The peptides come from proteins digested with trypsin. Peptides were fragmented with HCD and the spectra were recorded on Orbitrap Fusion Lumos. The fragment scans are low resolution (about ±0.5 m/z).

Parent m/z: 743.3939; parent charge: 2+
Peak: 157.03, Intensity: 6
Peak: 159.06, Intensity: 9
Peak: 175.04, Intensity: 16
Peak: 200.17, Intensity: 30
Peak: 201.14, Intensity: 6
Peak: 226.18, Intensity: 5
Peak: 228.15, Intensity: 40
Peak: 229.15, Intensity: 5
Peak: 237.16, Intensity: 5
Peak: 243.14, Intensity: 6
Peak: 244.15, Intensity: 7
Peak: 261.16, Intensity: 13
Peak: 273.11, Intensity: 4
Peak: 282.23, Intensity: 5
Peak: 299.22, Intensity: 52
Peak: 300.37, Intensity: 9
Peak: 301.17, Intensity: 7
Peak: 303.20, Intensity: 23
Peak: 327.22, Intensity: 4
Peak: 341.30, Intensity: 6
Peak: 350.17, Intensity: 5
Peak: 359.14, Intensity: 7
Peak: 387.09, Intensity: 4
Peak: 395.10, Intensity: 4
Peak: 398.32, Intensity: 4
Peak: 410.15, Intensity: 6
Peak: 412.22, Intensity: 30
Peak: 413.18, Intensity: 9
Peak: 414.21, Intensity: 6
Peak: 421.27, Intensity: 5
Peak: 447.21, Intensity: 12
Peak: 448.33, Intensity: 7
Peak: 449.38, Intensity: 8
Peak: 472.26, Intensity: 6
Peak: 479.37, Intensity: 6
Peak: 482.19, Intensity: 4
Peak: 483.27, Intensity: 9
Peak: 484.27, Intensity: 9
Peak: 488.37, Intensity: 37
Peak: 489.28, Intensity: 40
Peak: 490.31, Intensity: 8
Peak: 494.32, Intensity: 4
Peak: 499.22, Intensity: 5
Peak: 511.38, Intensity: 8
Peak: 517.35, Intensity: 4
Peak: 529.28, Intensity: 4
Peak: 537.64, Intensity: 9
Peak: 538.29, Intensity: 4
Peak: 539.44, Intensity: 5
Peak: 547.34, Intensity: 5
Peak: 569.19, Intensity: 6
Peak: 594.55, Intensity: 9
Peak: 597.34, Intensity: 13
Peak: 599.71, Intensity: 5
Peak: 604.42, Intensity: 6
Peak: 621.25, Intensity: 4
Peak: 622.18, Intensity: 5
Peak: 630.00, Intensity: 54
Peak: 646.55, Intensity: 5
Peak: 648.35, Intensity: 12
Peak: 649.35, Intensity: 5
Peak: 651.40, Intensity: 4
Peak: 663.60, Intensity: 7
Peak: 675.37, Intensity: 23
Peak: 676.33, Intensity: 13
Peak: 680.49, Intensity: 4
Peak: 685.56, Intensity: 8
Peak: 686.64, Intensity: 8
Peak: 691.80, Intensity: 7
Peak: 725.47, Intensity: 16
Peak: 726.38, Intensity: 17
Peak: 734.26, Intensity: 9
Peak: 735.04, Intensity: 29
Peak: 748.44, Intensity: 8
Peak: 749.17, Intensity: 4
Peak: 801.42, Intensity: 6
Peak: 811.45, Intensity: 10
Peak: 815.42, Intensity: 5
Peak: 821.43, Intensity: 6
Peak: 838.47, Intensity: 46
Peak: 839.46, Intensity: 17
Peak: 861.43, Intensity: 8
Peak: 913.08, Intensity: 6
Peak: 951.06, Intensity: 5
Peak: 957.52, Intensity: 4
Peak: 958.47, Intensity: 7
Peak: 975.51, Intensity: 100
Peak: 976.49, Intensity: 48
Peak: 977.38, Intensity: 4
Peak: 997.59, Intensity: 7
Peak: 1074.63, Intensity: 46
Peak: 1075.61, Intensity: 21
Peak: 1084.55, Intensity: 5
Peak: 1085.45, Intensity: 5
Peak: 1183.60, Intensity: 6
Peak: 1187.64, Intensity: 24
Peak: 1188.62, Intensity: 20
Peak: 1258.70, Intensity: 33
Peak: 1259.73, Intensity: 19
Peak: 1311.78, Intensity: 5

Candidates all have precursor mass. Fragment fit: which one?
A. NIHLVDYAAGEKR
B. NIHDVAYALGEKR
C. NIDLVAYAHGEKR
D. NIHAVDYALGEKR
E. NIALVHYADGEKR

(E)
In terms of matched b and y ions, the counts are 11 for A, 11 for B, 11 for C, 12 for D and 25 for E.

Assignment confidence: 0.99
Identified fragments: 175.04 [y(1)]; 200.17 [a(2)]; 228.15 [b(2)]; 282.23 [b(3)-NH3]; 299.22 [b(3)]; 303.20 [y(2)]; 412.22 [b(4)]; 413.18 [b(4)+i]; 472.26 [y(4)-NH3]; 483.27 [a(5)]; 488.37 [y(8)^2]; 489.28 [y(4)]; 490.31 [y(4)+i]; 494.32 [b(5)-NH3]; 511.38 [b(5)]; 594.55 [y(10)^2]; 604.42 [y(5)]; 630.00 [y(11)^2]; 648.35 [b(6)]; 649.35 [b(6)+i]; 675.37 [y(6)]; 676.33 [y(6)+i]; 734.26 [prec-H2O^2]; 811.45 [b(7)]; 821.43 [y(7)-NH3]; 838.47 [y(7)]; 839.46 [y(7)+i]; 957.52 [y(8)-H2O]; 958.47 [y(8)-NH3]; 975.51 [y(8)]; 976.49 [y(8)+i]; 997.59 [b(9)]; 1074.63 [y(9)]; 1075.61 [y(9)+i]; 1183.60 [b(11)]; 1187.64 [y(10)]; 1188.62 [y(10)+i]; 1258.70 [y(11)]; 1259.73 [y(11)+i]; 1311.78 [b(12)]